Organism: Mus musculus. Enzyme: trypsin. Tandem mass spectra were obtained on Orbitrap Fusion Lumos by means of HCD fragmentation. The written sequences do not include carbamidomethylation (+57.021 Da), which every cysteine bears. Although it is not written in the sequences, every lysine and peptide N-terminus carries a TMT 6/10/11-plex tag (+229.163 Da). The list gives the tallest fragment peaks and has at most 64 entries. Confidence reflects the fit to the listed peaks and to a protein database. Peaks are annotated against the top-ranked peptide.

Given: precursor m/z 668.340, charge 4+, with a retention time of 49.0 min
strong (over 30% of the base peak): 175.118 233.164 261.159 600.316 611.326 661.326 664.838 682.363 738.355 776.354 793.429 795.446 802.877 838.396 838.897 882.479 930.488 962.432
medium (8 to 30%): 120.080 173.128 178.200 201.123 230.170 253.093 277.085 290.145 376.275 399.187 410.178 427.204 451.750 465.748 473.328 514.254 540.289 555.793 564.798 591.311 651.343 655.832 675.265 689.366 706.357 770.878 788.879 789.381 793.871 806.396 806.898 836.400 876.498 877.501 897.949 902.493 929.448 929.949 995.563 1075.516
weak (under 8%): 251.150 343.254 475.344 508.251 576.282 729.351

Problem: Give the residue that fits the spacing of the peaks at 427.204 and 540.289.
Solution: Measured gap 113.085 versus residue mass 113.084: a match to leucine or isoleucine (L/I).

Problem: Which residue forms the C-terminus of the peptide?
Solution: Arginine, i.e. R.

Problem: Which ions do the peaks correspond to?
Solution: 120.080 -> F immonium; 173.128 -> int. IS-CO; 175.118 -> y1; 201.123 -> int. IS; 230.170 -> tag ion; 251.150 -> int. LH; 253.093 -> int. DH; 277.085 -> int. EM(ox); 290.145 -> y2; 343.254 -> b1; 399.187 -> int. PTAE; 410.178 -> y3-NH3; 427.204 -> y3; 465.748 -> b6++; 540.289 -> y4; 555.793 -> b8-H2O++; 564.798 -> b8++; 591.311 -> b9-H2O++; 600.316 -> b9++; 611.326 -> y5; 655.832 -> b10-H2O++; 664.838 -> b10++; 675.265 -> int. PTAEM(ox)E; 682.363 -> y6; 729.351 -> b11-H2O++; 738.355 -> b11++; 793.429 -> b5; 793.871 -> b12-H2O++; 795.446 -> y7; 802.877 -> b12++; 838.396 -> b13++; 838.897 -> b13++ isotope; 882.479 -> y8; 902.493 -> a6; 929.448 -> b15-H2O++; 929.949 -> b15-H2O++ isotope; 930.488 -> b6; 995.563 -> y9

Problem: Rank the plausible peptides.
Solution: LSFTDHPTAEM(ox)EAISLAALHDR
Certainty: 99%